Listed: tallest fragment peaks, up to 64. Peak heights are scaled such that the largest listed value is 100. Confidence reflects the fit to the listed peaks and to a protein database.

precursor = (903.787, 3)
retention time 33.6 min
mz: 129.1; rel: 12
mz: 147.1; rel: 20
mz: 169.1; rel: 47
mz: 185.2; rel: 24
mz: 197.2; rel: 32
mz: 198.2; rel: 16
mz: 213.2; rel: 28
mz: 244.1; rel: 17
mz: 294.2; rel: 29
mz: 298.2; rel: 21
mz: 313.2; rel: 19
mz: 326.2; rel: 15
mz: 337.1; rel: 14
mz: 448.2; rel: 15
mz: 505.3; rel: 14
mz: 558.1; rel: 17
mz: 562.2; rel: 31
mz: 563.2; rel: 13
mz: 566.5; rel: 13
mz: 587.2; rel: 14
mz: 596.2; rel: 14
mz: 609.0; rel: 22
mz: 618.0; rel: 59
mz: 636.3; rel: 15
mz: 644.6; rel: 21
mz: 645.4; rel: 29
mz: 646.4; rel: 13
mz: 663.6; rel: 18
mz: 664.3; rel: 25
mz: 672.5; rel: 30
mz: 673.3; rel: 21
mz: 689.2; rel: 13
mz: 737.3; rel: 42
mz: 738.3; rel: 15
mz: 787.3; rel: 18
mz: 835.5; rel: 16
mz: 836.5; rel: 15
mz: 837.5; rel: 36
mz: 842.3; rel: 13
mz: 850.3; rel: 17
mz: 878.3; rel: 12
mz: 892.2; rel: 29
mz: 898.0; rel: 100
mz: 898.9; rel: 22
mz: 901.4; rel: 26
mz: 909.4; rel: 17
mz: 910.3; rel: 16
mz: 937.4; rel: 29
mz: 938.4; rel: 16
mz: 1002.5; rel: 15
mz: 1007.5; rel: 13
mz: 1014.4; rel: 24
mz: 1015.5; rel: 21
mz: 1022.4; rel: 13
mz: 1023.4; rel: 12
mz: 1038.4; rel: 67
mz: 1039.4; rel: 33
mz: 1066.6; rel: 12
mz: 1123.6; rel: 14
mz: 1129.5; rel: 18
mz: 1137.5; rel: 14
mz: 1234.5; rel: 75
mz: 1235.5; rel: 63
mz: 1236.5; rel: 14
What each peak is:
m/z 147.1: y_1+ +K
m/z 197.2: y_3++ +VF
m/z 636.3: y_5+ +NE
m/z 737.3: y_6+ +T
m/z 850.3: y_7+ +I
m/z 937.4: y_8+ +S
m/z 1038.4: y_9+ +T
m/z 1137.5: y_10+ +V
m/z 1234.5: y_11+ +P
m/z 618.0: y_11++
m/z 213.2: b_2+ +LV
m/z 326.2: b_3+ +L
m/z 587.2: b_5+ +NM[Oxidation]
m/z 901.4: b_8+ +AEN
m/z 1014.4: b_9+ +L
m/z 1129.5: b_10+ +D
m/z 672.5: b_12++ +QS
m/z 185.2: a_2+
m/z 298.2: a_3+
m/z 294.2: y_2+ or b_5++
m/z 787.3: b_7+ or b_14++
m/z 898.0: parent-H2O+++
m/z 938.4: y_8+ isotope
m/z 1039.4: y_9+ isotope
m/z 1235.5: y_11+ isotope
Best match: LVLNM[Oxidation]AENLDQSMPVTSITNEVFK
Reliability: confident
Alternatives: none in contention
Modified residues: oxidation on M5 | Elemental formula: C117H193N29O40S2 | Matched intensity: 54% | Bonds covered: 16 of 23 | Protein's organism: Drosophila melanogaster

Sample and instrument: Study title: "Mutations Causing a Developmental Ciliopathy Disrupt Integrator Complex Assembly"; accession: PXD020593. Organisms in this study: Drosophila melanogaster and Homo sapiens. Nuclear extracts, anti-FLAG agarose immunoprecipitation, S-Trap digestion with trypsin; nanoLC-MS/MS on C18 PepMap column, Orbitrap Fusion, positive mode top-speed DDA with ion-trap CID MS/MS, label free. Sample details: strain: S2. Enzyme: trypsin. Instrument = Orbitrap Fusion. The fragment scans are low resolution (about ±0.5 m/z).